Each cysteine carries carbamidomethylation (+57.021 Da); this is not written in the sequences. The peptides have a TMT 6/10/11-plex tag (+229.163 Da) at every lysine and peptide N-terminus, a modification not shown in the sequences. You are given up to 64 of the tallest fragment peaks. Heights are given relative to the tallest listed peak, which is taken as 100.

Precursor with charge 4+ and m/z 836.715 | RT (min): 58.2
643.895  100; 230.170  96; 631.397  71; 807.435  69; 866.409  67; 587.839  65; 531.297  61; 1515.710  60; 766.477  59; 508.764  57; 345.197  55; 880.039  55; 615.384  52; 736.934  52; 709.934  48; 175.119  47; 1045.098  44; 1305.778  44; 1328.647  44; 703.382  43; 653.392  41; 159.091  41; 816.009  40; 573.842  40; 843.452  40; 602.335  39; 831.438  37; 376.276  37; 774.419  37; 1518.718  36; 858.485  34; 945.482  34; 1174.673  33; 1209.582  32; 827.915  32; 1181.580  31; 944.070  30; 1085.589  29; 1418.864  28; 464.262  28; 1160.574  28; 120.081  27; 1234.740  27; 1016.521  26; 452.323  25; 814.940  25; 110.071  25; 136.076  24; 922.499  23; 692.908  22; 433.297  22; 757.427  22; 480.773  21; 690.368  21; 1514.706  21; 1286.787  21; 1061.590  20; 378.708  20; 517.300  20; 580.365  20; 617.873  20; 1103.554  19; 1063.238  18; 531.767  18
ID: DKEETLPLEDGWWGPGSKPSAK
Chance of being right: 0.99
Formula: C141[13C]16H243N31[15N]4O44
Calculated monoisotopic mass: 3342.8271 Da
Share of listed intensity explained: 37%
Bonds covered: 13 of 21
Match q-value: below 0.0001
Stretches of unproven order: K2-E4, P7-L8, P15-K18, P19-A21
Ions assigned:
ion	m/z
y(9)++	643.895
intact tag	230.170
y(4)	631.397
b(6)++	587.839
b(5)++	531.297
b(1)	345.197
y(8)++	615.384
y(10)++	736.934
W immonium	159.091
b(11)++	843.452
y(1)	376.276
y(12)++	858.485
b(6)	1174.673
y(16)++	1085.589
b(10)++	814.940
b(8)++	692.908
b(9)++	757.427
b(4)++	480.773
y(9)	1286.787
b(5)	1061.590
Likely interfering peptide: DFSATDLTEFAAR/2 at m/z 836.92, with y(1) 175.119, y(4) 464.262, y(7) 807.435, b(6) 866.409, y(11) 1181.580, b(9) 1209.582, y(12) 1328.647

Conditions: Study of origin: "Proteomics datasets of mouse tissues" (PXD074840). Organism: Mus musculus. Sample conditions: strain: C57BL/6N; sex: male and female mixed in TMT set. enzyme=trypsin. Instrument: Orbitrap Exploris 240; fragmentation: HCD.